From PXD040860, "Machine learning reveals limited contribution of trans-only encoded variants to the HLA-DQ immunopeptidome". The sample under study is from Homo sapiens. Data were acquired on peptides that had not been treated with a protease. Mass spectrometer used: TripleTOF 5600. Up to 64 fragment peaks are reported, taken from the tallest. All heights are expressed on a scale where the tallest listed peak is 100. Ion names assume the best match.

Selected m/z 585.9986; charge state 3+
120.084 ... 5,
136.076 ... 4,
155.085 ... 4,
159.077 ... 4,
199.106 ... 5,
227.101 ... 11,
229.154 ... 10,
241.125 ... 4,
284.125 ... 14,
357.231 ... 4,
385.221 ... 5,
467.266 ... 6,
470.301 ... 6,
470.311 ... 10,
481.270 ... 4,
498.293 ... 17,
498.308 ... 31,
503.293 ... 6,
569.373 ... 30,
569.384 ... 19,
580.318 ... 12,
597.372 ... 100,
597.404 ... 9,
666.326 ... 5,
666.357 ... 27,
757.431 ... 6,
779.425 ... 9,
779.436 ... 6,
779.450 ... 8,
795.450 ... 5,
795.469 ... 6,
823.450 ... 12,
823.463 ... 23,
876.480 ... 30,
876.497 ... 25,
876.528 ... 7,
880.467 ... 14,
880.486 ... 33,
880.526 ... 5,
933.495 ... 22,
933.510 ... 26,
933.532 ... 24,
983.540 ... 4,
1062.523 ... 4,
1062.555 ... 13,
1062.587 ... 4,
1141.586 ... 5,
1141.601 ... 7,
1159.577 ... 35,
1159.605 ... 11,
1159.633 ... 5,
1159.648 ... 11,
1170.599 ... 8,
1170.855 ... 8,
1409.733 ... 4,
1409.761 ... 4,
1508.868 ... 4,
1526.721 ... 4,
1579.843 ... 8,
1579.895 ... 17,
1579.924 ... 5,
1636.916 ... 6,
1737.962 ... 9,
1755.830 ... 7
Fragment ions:
503.293	y5
666.357	y6
779.436	y7
876.497	y8
933.510	y9
467.266	y9^2
1062.555	y10
1159.605	y11
580.318	y11^2
385.221	b3
498.308	b4
597.372	b5
823.463	b7
880.486	b8
1508.868	b13
1579.895	b14
1636.916	b15
159.077	y2-18
1141.601	y11-18
481.270	b4-17
357.231	a3
470.311	a4
569.373	a5
795.469	a7
199.106	internal PE-28
227.101	internal PE
284.125	internal PEG
136.076	Imm-Y
Candidates, best first:
1. REVLVPEGPLYRVAGT - 99%
Modifications: none
Elemental formula: C79H130N22O23
Calculated monoisotopic mass: 1754.9679 Da
Precursor mass error: +3.4 ppm
Explained intensity: 56%
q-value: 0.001
Protein's organism: Homo sapiens
Neutral mass: 1754.974 Da
Order not fixed by the main ion series: R1-V3, R12-V13